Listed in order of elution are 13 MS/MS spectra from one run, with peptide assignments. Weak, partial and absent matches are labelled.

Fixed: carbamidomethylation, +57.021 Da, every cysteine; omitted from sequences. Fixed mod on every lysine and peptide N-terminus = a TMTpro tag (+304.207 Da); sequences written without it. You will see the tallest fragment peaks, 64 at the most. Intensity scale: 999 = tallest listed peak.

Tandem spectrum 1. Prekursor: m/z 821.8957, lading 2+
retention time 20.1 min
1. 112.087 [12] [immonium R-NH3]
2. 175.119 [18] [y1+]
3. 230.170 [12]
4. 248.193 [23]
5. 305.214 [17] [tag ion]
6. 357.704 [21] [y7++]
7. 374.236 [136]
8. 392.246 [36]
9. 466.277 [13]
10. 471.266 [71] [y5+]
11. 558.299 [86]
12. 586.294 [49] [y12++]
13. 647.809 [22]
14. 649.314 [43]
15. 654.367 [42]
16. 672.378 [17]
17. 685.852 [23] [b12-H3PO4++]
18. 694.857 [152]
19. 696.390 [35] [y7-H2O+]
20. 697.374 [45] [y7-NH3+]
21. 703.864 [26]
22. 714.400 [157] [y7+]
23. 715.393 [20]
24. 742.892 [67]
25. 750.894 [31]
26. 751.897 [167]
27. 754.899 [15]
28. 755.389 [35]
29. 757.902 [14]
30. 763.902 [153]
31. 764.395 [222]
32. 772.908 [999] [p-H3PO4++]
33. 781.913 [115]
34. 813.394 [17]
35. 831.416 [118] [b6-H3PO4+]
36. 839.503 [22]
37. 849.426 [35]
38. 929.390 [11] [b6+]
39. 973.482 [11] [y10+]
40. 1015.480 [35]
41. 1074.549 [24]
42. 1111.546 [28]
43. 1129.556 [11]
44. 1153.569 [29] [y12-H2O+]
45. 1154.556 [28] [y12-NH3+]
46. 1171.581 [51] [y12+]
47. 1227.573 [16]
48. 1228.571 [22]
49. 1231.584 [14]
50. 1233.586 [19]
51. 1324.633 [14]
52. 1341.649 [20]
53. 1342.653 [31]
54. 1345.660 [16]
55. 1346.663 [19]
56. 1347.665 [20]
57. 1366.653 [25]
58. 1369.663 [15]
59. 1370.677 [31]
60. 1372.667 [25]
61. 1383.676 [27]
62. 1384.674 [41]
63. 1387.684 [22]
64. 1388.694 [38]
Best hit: S[+79.9663]PTSGDSRPAAGR
How sure: 0.98

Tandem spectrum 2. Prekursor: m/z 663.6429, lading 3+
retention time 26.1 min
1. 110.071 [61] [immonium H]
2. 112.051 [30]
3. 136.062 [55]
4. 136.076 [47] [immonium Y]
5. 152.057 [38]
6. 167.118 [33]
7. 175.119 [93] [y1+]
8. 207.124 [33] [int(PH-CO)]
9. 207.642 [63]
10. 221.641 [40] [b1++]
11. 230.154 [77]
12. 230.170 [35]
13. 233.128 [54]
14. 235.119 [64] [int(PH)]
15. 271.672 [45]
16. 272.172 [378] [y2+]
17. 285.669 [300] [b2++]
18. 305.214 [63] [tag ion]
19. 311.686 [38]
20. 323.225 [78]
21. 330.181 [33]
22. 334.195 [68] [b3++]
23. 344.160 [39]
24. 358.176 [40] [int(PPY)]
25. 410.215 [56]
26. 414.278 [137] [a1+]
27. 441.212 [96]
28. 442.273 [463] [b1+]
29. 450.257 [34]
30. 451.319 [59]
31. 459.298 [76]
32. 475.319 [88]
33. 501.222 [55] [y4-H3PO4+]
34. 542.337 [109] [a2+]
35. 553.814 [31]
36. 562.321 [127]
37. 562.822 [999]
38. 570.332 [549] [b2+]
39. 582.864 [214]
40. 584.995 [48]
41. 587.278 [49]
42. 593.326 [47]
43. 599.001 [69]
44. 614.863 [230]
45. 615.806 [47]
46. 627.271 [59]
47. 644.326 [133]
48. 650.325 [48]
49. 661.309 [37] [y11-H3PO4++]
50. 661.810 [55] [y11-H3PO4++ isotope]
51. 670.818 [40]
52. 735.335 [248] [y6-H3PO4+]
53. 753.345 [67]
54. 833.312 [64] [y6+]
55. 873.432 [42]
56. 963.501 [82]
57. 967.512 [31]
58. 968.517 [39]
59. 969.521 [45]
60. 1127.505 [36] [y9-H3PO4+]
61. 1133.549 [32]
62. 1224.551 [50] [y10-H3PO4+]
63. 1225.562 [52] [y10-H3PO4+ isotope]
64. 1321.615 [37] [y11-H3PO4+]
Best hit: HQPPYTQPHCS[+79.9663]PR
How sure: 0.99

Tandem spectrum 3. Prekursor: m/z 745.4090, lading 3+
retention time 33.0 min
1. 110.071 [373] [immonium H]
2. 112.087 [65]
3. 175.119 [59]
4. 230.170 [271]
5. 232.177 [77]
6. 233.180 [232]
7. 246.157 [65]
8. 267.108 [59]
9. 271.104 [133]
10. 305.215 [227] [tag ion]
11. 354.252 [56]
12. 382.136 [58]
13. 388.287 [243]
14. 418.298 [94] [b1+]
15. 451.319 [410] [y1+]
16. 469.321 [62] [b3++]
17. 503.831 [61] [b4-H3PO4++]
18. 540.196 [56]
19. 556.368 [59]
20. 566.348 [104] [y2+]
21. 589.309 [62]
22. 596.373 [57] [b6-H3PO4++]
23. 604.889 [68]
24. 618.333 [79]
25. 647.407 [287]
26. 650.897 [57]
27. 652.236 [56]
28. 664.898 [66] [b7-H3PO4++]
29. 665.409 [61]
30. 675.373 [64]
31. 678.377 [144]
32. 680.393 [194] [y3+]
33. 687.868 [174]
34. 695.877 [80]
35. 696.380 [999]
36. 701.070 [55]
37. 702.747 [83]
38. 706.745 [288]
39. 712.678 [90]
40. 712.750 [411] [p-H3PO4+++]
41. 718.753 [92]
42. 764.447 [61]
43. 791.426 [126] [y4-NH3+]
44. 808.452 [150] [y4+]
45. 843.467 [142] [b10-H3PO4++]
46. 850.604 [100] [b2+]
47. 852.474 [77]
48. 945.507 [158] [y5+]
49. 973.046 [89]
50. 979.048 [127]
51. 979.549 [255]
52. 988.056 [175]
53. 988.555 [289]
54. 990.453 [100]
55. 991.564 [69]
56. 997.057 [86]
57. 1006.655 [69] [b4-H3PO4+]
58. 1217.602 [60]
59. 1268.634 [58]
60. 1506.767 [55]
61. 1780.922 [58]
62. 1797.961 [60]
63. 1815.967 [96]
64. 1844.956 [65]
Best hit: LKSS[+79.9663]GQHQNDK
How sure: 0.80
Other candidates: LKS[+79.9663]SGQHQNDK - 0.15
The doubt is over which residue is modified.

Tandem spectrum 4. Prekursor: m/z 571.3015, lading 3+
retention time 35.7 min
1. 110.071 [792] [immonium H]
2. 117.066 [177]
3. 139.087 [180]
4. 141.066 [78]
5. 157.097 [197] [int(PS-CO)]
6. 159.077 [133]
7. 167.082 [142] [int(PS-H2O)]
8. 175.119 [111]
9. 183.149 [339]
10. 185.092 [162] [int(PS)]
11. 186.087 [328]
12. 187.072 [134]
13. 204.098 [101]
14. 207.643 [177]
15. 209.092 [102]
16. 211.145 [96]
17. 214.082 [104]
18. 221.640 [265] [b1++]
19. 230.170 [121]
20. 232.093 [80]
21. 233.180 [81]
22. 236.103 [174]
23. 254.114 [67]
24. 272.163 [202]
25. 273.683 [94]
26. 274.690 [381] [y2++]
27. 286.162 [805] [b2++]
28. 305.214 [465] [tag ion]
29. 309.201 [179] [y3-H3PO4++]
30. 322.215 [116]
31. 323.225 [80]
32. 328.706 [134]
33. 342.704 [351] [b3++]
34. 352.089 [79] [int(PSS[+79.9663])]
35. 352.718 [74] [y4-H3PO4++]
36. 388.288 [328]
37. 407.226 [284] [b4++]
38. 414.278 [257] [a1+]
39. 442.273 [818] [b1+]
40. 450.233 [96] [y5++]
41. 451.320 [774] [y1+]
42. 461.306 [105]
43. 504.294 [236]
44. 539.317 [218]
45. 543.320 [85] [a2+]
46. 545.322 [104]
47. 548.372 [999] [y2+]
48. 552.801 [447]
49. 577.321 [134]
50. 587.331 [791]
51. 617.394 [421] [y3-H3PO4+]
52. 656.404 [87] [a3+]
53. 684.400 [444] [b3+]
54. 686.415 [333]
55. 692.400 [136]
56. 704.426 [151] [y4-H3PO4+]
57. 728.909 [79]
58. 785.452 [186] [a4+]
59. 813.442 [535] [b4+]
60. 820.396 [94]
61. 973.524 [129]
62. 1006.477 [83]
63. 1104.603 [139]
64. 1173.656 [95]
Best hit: HELEPSS[+79.9663]PK
How sure: 0.99

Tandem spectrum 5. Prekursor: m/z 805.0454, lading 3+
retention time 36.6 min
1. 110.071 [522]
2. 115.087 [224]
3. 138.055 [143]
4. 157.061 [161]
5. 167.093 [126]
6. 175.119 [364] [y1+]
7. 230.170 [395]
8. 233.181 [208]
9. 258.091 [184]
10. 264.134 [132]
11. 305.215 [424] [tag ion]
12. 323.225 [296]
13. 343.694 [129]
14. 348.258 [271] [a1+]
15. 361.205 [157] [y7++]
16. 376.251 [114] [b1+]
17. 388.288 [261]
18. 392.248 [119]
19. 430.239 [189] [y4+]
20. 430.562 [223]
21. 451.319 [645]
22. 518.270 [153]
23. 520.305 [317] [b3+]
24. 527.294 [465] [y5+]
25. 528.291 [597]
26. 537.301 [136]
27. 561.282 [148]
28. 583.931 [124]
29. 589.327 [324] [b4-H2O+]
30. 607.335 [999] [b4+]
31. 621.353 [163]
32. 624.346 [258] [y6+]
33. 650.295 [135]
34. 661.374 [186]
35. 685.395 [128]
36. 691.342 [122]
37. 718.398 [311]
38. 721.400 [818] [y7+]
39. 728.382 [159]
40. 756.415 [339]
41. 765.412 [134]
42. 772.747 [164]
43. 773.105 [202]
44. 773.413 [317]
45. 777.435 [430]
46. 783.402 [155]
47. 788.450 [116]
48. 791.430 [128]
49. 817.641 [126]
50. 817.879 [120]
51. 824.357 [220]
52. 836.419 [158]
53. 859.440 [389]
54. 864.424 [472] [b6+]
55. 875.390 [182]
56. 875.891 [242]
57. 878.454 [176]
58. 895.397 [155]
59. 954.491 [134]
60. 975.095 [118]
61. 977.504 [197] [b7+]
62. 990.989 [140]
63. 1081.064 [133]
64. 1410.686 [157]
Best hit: AGSSPCLGSSSAASS[+79.9663]PPPPASR selected as M+1
How sure: 0.60
Other candidates: AGSSPCLGSSSAAS[+79.9663]SPPPPASR selected as M+1 - 0.25; another sequence or form - 0.15
The doubt is over which residue is modified.

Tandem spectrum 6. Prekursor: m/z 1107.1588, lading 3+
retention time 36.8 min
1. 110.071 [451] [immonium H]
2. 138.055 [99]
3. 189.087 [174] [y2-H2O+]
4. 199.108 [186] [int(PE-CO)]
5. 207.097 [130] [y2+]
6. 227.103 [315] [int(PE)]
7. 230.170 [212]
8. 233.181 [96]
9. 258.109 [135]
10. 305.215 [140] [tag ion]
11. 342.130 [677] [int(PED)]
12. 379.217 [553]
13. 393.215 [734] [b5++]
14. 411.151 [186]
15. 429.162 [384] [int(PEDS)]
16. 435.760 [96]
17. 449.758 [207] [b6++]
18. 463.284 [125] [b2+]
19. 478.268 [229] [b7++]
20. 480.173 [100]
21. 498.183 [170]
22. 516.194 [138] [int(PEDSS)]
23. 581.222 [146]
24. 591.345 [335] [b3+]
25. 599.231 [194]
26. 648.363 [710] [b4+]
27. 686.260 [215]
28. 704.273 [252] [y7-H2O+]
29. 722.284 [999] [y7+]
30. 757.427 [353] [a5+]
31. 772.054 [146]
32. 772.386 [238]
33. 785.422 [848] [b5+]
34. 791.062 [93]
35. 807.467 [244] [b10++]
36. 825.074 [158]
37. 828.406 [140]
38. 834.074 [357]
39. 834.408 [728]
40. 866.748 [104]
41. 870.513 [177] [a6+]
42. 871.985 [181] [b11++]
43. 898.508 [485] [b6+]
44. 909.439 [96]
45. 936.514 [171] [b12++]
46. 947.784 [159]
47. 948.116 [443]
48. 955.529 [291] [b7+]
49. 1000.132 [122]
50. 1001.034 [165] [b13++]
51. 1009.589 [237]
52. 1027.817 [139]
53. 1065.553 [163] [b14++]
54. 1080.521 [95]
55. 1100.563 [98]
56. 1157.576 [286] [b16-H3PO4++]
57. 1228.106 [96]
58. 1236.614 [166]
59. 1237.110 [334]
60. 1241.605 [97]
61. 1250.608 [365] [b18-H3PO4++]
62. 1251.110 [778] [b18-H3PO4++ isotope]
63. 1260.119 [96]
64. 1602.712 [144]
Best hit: GTQGHLGPEKEEEES[+79.9663]DGEPEDSSTS
How sure: 0.99

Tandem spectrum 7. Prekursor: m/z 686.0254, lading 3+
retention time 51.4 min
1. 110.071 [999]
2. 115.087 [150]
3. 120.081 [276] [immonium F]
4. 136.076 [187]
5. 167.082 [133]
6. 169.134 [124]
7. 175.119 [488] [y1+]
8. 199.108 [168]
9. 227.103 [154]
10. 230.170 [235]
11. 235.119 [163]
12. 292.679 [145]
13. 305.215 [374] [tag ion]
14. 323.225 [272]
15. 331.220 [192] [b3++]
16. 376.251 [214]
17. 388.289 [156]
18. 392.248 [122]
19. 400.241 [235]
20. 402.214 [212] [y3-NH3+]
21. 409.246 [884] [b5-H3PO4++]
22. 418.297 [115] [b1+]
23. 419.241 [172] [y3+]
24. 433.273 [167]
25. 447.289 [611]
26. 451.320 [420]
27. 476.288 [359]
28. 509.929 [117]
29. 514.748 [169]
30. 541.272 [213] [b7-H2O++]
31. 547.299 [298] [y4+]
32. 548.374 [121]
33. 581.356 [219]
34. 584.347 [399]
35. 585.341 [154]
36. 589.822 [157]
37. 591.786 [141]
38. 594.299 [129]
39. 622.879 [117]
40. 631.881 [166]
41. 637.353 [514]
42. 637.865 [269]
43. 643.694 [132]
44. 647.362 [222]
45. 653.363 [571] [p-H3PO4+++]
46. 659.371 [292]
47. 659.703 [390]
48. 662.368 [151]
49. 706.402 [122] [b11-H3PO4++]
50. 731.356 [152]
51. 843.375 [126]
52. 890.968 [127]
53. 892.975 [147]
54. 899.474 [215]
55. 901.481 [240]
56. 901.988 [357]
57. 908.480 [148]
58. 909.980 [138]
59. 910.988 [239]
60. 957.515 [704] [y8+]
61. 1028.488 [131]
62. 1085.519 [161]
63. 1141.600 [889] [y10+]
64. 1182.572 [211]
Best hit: ISRSS[+79.9663]PSPALEQPFR
How sure: 0.85
Other candidates: ISRS[+79.9663]SPSPALEQPFR - 0.10
The doubt is over which residue is modified.

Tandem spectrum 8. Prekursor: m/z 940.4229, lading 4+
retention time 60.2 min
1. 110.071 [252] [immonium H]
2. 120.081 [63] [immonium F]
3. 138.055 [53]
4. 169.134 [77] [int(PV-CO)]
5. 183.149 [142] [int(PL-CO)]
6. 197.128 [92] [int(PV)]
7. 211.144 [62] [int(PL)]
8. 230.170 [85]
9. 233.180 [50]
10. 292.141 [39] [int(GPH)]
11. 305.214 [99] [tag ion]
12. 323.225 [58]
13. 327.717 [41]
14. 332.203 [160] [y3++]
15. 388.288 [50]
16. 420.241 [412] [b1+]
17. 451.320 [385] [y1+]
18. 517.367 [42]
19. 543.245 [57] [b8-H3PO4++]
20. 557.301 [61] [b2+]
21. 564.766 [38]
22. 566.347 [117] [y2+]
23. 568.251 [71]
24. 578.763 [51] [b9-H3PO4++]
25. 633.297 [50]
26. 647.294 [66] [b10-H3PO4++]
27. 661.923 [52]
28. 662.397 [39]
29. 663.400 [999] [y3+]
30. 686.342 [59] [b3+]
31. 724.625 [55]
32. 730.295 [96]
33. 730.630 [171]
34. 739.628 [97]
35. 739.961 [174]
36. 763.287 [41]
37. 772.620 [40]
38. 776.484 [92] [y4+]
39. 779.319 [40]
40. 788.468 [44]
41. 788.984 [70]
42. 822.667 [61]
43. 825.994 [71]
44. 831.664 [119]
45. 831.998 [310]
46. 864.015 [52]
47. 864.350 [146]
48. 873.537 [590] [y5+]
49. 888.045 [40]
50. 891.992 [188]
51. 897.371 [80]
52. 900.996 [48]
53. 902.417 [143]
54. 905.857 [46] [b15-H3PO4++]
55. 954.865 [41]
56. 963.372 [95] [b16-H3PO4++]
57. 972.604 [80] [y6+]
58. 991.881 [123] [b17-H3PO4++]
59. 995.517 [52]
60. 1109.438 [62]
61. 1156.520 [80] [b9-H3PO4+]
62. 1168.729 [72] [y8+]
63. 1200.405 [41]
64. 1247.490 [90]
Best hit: N[+0.9840]HET[+79.9663]DGGSAHGDDDDDGPHFEPVVPLPDK
How sure: 0.90

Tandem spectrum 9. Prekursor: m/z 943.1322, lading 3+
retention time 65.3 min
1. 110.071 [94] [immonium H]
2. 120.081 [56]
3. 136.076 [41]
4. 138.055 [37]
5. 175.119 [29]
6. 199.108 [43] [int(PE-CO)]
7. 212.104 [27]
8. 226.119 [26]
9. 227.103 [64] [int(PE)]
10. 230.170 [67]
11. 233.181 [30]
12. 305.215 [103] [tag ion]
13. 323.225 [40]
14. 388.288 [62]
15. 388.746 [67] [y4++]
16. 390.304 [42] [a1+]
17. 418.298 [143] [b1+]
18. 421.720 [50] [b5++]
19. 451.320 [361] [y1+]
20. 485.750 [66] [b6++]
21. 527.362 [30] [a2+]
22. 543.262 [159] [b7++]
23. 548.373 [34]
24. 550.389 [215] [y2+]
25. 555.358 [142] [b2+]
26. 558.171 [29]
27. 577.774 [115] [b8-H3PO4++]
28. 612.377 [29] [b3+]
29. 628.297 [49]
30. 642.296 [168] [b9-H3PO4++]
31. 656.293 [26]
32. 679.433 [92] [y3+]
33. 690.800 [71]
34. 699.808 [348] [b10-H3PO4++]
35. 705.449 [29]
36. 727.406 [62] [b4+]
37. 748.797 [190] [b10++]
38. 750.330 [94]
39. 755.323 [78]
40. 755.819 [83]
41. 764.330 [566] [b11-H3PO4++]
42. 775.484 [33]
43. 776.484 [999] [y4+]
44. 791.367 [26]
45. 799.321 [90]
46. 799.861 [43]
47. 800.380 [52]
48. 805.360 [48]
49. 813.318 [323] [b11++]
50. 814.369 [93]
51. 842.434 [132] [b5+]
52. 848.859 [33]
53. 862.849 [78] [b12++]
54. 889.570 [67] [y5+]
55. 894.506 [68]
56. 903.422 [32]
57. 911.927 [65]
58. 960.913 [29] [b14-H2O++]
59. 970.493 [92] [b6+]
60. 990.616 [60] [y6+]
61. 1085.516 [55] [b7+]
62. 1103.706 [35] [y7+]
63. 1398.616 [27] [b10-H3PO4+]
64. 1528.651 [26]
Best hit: LHGDDQDS[+79.9663]EDEVLTIPEVK
How sure: 0.99

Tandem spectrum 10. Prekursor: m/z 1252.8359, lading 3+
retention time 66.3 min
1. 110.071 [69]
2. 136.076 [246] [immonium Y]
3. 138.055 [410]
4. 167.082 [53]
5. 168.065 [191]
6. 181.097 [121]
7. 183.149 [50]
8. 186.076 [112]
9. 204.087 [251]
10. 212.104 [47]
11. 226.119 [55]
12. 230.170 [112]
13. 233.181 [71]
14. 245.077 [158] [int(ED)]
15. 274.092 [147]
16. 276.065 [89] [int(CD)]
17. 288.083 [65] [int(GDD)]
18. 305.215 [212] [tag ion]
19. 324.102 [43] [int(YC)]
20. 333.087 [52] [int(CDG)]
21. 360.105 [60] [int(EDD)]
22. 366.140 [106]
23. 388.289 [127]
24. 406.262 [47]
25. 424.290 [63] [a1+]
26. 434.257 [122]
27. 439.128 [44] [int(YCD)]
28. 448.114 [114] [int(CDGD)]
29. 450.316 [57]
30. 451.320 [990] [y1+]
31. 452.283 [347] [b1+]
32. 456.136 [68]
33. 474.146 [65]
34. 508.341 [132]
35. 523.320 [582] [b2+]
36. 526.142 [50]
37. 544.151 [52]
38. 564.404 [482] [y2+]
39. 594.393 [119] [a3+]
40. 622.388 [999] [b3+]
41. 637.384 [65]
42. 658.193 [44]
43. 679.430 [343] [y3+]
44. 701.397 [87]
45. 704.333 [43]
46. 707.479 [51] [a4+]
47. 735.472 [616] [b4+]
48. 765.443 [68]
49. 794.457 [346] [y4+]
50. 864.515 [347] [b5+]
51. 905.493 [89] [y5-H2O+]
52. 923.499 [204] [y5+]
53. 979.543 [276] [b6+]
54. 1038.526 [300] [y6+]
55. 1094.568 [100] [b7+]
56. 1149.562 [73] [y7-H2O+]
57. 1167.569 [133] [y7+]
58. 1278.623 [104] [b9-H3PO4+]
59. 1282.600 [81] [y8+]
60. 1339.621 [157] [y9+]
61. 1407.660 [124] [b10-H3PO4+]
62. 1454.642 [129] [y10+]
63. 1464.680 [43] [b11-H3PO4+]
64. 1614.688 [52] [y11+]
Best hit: FAVIEDDS[+79.9663]DEGGDDEYCDGDEDEDDLK selected as M+1
How sure: 0.99

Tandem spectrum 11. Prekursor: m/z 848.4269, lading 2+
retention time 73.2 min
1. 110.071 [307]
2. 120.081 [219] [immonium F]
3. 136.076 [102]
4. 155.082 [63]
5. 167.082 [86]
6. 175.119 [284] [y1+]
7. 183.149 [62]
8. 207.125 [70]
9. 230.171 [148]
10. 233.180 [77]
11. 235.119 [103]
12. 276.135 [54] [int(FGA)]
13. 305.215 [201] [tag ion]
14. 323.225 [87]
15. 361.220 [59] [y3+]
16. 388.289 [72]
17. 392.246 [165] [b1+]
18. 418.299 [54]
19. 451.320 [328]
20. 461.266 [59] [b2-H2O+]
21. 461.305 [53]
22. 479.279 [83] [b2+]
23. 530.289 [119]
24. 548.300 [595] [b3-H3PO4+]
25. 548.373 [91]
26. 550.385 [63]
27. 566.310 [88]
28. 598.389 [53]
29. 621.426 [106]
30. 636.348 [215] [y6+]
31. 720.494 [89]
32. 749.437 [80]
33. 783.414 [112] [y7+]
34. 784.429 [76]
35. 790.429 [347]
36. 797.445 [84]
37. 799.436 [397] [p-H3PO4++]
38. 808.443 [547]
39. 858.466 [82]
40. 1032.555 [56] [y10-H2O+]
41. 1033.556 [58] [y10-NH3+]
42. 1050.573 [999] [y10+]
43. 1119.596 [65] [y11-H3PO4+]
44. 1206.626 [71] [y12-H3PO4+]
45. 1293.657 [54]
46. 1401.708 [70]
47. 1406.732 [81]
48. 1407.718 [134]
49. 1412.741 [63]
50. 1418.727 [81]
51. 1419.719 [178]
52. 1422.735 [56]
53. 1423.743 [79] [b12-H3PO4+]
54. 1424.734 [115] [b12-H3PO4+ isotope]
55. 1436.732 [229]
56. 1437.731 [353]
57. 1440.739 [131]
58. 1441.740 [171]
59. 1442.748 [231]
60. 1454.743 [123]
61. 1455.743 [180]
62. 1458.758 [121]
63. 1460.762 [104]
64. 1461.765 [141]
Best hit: SSS[+79.9663]PGLFGAFSVR
How sure: 0.99

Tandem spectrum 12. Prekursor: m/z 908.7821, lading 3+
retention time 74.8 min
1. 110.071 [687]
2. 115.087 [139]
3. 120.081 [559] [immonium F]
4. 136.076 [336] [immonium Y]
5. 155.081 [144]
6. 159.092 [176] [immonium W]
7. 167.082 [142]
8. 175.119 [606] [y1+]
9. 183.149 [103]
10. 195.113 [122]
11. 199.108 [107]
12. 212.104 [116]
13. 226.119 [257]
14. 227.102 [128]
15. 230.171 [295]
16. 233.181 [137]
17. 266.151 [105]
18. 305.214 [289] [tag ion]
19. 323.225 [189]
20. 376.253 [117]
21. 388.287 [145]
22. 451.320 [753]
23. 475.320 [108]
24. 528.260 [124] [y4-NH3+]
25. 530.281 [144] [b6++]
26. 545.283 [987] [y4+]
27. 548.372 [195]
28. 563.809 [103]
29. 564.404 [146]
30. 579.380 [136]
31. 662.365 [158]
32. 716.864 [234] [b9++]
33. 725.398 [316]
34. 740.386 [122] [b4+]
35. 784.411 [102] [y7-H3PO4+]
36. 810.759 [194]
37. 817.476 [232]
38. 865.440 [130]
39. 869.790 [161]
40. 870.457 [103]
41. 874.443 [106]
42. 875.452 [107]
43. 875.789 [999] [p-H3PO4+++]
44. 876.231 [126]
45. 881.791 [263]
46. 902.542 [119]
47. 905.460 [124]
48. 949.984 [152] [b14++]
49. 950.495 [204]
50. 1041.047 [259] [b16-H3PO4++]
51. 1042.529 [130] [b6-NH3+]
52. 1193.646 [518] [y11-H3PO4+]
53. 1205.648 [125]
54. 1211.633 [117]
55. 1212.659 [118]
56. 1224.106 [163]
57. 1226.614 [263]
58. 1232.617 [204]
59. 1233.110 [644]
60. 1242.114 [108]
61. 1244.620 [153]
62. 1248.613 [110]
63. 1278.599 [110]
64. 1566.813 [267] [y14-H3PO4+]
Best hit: SFSNYRPFEPQALGLS[+79.9663]PSWR selected as M+1
How sure: 0.90

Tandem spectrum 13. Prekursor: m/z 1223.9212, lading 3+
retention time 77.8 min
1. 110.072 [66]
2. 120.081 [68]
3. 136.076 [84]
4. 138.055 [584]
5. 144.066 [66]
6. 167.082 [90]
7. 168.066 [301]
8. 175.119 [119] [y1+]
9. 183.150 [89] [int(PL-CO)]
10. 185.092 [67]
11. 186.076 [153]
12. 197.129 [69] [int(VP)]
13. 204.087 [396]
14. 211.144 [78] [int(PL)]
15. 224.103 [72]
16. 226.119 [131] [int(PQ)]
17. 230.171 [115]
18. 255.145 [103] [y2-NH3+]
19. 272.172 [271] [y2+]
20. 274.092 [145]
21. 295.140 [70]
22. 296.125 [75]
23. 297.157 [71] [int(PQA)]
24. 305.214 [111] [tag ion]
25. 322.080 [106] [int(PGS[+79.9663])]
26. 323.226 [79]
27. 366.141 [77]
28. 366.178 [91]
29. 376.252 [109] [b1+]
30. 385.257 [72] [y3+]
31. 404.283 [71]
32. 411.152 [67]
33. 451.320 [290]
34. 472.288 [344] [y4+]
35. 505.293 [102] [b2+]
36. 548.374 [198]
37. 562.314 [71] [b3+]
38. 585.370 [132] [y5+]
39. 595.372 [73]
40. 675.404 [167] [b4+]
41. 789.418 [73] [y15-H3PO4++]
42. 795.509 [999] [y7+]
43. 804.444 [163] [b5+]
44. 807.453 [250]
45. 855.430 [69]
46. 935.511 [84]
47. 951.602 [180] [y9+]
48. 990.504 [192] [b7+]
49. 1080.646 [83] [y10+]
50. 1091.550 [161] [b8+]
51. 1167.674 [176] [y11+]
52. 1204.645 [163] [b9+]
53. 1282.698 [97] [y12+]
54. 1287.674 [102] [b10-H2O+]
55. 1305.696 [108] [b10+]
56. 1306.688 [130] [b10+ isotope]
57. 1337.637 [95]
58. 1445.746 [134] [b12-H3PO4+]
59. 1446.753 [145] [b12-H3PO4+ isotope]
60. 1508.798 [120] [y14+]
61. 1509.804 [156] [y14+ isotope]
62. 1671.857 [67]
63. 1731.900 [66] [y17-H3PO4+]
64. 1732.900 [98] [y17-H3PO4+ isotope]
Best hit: AEGIEGETLTAS[+79.9663]PQAPGS[+79.9663]PEDSEGVPLISLPR selected as M+1
How sure: 0.95

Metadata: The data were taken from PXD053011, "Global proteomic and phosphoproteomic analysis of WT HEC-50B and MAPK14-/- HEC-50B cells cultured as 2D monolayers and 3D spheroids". Sample organism: Homo sapiens. CSK lysis, reduction/alkylation, LysC/trypsin digestion, TMTpro 16plex labelling, pooling, high pH reversed-phase fractionation, Fe-NTA phosphopeptide enrichment; nanoLC on Aurora C18, 100 min gradient, Orbitrap Exploris 480 turboTMTpro, HCD. Conditions of this sample: strain: HEC-50B; material: cells; time: 12 days culture; extract: phosphopeptides (Fe-NTA enrichment); mixed conditions: wild type and MAPK14 knockout, 2D monolayer and 3D spheroid; fraction: 4. Proteolytic enzyme: trypsin. Peptides were fragmented with HCD and the spectra were recorded on Orbitrap Exploris 480.